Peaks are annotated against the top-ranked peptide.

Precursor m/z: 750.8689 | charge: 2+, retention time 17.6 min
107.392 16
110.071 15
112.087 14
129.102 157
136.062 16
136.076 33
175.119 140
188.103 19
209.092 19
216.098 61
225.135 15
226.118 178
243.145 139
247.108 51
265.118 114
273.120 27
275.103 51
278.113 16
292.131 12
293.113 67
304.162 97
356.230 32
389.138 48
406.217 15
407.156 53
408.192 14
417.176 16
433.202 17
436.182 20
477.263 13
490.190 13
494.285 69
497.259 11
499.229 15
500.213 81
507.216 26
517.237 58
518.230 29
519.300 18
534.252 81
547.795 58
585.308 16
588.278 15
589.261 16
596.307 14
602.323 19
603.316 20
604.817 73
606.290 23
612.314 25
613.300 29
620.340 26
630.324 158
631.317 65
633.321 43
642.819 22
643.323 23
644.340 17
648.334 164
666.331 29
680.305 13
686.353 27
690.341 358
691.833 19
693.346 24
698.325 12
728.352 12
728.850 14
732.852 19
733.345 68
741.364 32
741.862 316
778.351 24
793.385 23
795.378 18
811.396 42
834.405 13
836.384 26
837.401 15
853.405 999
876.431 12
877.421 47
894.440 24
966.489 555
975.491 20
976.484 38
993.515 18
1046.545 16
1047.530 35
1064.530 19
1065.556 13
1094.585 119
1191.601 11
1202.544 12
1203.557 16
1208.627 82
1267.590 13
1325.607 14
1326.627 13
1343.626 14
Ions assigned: 175.12 (y1), 304.16 (y2), 433.20 (y3), 534.25 (y4), 633.32 (y5), 690.34 (y6), 853.41 (y7), 966.49 (y8), 1094.59 (y9), 547.80 (y9++), 1208.63 (y10), 604.82 (y10++), 686.35 (y11++), 293.11 (b2), 407.16 (b3), 648.33 (b5), 811.40 (b6), 1326.63 (b11), 836.38 (y7-NH3), 1191.60 (y10-NH3), 596.31 (y10-NH3++), 275.10 (b2-H2O), 517.24 (b4-H2O), 518.23 (b4-NH3), 630.32 (b5-H2O), 793.39 (b6-H2O), 265.12 (a2), 620.34 (a5), 741.86 (prec-H2O++), 243.15 (NK internal), 278.11 (YN internal), 356.23 (NKI internal), 112.09 (imm. R-NH3), 136.08 (imm. Y)
Rank 1: EYNKIYGVTEER, high
Mods: none
Chemical formula: C66H101N17O23
Explained intensity: 69%
From protein: Aspartate carbamoyltransferase catalytic subunit (pyrB, B2ULR3)
Position in protein: 239-250
Taxon: Akkermansia muciniphila
Observed mass: 1499.723 Da

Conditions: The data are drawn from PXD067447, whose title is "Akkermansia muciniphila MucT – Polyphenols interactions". The analysed material came from Akkermansia muciniphila ATCC BAA-835. The sample: strain: MucT (ATCC BAA-835); material: cells; medium: basal medium; treatment: vehicle control; time: 12 h. Digestion protease: trypsin. Mass spectrometer: Orbitrap Exploris 480. Fragmentation method: HCD.